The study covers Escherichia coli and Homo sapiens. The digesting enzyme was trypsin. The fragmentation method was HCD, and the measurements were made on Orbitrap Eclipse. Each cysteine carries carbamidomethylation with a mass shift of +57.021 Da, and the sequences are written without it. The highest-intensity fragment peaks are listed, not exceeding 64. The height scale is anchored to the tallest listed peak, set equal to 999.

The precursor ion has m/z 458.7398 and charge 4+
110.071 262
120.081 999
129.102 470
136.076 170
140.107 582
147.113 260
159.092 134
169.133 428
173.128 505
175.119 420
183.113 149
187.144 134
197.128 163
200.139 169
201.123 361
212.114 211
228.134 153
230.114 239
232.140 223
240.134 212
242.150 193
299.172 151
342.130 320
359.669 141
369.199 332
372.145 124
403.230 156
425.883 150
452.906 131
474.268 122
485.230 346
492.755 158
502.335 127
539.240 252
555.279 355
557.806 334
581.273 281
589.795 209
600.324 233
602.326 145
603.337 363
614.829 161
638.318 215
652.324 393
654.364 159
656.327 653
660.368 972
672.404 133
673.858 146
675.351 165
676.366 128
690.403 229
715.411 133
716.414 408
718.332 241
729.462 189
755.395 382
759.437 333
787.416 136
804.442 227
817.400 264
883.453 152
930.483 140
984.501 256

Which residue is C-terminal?
Arginine, written R.

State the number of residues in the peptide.
15 residues long.

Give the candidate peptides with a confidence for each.
  ICHGK(+56.03)PVTQVTWHGR: 90%

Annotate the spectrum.
110.071 → imm(H)
159.092 → imm(W)
175.119 → y1
232.140 → y2
369.199 → y3
492.755 → y8²⁺
539.240 → internal CHGK(+56.03)
555.279 → y4
638.318 → y5-H2O
652.324 → b5
656.327 → y5
755.395 → y6
883.453 → y7
984.501 → y8

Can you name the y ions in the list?
y1, y2, y3, y4, y5, y6, y7 and y8.